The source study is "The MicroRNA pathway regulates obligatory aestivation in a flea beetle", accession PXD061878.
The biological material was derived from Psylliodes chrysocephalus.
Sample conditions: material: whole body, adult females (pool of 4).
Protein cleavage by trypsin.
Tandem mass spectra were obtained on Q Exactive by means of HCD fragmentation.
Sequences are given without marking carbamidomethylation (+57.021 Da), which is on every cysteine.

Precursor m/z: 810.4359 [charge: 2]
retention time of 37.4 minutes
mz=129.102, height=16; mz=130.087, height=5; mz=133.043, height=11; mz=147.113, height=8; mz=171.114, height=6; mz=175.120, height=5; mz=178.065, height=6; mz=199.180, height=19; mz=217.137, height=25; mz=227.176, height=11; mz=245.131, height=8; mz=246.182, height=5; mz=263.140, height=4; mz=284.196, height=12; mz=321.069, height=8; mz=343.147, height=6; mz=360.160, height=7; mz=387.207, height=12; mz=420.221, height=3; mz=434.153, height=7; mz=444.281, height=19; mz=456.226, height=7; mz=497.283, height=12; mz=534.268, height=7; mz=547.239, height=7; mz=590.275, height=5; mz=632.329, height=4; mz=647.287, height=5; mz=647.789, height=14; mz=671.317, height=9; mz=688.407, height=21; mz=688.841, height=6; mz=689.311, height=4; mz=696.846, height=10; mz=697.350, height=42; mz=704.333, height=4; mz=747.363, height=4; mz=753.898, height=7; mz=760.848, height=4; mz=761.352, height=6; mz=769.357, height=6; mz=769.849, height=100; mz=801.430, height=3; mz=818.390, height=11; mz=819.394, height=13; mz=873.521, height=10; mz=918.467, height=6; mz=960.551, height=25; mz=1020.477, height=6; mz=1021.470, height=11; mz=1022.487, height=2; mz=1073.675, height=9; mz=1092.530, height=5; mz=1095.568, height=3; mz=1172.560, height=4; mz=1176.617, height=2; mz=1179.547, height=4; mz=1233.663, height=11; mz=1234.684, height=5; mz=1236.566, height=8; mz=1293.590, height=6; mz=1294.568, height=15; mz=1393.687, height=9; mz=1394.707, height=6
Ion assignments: y1 +K (147.113), y2 +V (246.182), y4 +PT (444.281), y6 +PF (688.407), y8 +GK (873.521), y9 +S (960.551), y11 +CL (1233.663), y12 +C (1393.687), y12^2 (697.350), y13^2 +L (753.898), b2 +LL (227.176), b3 +C (387.207), b4 +C (547.239), b6 +LS (747.363), y1-H2O (129.102), y1-NH3 (130.087), y12-NH3^2 (688.841), a2 (199.180), parent-H2O^2 (801.430), internal LCC (434.153), imm. C(cam) (133.043)
Matches:
  LLCCLSGKPFPTVK (0.99)
PTMs: only the fixed ones
Elemental formula: C73H122N18O19S2
Calculated mass: 1618.8575 Da
Mass error: -0.2 ppm
Intensity explained: 39%
Backbone bonds with an ion: 10 of 13
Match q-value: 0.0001
Protein match: non-specific serine/threonine protein kinase (PSYICH_LOCUS4557, A0A9P0CR31)
Location: 8411-8424
Species: Psylliodes chrysocephalus
Measured neutral mass: 1618.857 Da
Residues whose order the peaks leave open: G7-K8, P9-F10, P11-T12